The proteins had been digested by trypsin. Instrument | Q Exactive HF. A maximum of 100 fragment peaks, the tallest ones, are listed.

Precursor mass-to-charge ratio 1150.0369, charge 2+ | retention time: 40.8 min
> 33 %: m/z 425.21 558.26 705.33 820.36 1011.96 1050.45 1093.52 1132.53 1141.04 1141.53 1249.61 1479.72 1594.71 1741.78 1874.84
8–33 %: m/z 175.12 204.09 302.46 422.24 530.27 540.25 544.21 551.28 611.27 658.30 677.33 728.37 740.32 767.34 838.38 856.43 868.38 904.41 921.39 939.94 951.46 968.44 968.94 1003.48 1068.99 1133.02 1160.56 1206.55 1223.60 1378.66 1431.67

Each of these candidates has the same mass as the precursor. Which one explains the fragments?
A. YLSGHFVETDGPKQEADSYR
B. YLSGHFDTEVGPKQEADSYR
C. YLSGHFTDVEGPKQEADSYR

B, peptide YLSGHFDTEVGPKQEADSYR. The matched b and y ions number 17 for A, 23 for B and 19 for C.

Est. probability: 99%
What each peak is:
y1	175.12
y3	425.21
y4	540.25
b5	558.26
y5	611.27
a6	677.33
b6	705.33
y6	740.32
b7	820.36
y7	868.38
b8	921.39
y16++	939.94
y17++	968.44
y18++	1011.96
b9	1050.45
y9	1093.52
y10-H2O	1132.53
parent-H2O++	1141.04
parent-NH3++	1141.53
b11	1206.55
y11	1249.61
y12	1378.66
b13	1431.67
y13	1479.72
y14	1594.71
y15	1741.78
b17	1874.84